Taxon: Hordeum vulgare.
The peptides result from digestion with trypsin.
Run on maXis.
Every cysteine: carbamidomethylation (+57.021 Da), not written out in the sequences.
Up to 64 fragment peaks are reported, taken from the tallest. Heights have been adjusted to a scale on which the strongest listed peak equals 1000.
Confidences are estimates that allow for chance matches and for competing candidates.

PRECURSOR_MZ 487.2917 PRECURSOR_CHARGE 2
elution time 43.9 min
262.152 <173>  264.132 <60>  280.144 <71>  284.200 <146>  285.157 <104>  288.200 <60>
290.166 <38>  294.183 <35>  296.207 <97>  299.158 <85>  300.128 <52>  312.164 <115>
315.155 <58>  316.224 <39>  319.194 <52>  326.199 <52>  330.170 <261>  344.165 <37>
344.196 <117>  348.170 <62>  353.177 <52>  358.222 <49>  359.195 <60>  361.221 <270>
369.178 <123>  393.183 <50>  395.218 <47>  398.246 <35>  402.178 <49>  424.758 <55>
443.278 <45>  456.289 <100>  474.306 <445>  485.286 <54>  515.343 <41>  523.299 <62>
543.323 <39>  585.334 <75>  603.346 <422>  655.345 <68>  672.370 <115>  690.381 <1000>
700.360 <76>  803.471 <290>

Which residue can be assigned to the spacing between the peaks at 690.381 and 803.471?
The gap is 113.090, which matches leucine or isoleucine (L/I), residue mass 113.084.

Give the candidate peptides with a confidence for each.
1. GLISEIVSR, firm

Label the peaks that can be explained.
- 262.152: y2
- 361.221: y3
- 474.306: y4
- 603.346: y5
- 690.381: y6
- 803.471: y7
- 284.200: b3
- 344.196: y3-NH3
- 585.334: y5-H2O
- 672.370: y6-H2O
- 330.170: internal-ISE